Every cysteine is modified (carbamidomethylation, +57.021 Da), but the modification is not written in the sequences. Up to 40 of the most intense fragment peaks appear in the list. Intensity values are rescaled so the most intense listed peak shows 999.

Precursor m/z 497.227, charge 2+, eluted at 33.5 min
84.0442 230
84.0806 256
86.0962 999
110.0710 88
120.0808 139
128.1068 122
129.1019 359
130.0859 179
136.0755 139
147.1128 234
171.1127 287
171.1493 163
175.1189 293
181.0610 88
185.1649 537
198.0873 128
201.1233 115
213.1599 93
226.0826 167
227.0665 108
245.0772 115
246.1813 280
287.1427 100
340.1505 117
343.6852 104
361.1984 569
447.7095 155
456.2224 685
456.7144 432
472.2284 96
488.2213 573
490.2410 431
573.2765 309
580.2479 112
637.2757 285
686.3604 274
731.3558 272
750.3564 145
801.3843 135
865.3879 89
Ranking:
  QDLM(ox)EWR - near certain
PTMs: oxidation on M4 | Bond coverage: 6 of 6 | Organism: Pisum sativum
Peaks accounted for: 175.1189 -> y1 | 361.1984 -> y2 | 490.2410 -> y3 | 637.2757 -> y4 | 750.3564 -> y5 | 865.3879 -> y6 | 472.2284 -> y3-H2O | 573.2765 -> y4-CH4SO | 686.3604 -> y5-CH4SO | 801.3843 -> y6-CH4SO | 226.0826 -> b2-H2O | 227.0665 -> b2-NH3 | 340.1505 -> b3-NH3 | 488.2213 -> p-H2O(2+) | 84.0442 -> imm. E-H2O | 86.0962 -> imm. L/I

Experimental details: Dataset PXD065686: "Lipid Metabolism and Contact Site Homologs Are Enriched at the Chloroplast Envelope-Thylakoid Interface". Taxon: Lathyrus oleraceus. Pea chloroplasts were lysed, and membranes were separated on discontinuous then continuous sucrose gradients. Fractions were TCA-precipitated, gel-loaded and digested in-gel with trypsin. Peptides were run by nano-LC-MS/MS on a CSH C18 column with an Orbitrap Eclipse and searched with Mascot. Sample conditions: material: chloroplast membrane fraction; extract: sucrose gradient membrane fraction, in-gel tryptic digest. The peptides result from digestion with trypsin. Instrument = Orbitrap Eclipse.